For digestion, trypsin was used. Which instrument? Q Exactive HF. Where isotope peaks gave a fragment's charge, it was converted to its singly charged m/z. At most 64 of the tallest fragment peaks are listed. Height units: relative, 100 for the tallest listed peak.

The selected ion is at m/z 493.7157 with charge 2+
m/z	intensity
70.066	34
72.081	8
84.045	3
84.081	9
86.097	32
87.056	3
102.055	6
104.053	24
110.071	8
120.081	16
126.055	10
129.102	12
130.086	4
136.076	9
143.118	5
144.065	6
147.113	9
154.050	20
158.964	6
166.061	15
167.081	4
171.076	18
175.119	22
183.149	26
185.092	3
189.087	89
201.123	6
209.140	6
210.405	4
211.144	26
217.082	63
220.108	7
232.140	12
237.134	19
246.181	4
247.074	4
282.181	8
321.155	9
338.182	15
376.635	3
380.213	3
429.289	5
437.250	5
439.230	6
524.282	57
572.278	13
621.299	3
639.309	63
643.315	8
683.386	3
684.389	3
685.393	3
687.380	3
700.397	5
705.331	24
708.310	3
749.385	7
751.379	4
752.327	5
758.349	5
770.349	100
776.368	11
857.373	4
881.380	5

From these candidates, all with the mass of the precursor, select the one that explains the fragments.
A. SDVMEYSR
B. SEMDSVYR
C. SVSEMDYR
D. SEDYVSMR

Option B. b and y ions matched to peaks: 1 for A, 7 for B, 2 for C and 3 for D.

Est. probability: 0.99
Fragment ions:
| m/z | ion |
|---|---|
| 175.119 | y1 |
| 338.182 | y2 |
| 437.250 | y3 |
| 524.282 | y4 |
| 639.309 | y5 |
| 770.349 | y6 |
| 217.082 | b2 |
| 321.155 | y2-NH3 |
| 621.299 | y5-H2O |
| 881.380 | y7-H2O |
| 189.087 | a2 |
| 247.074 | internal MD |
| 72.081 | imm. V |
| 84.045 | imm. E-H2O |
| 102.055 | imm. E |
| 104.053 | imm. M |
| 136.076 | imm. Y |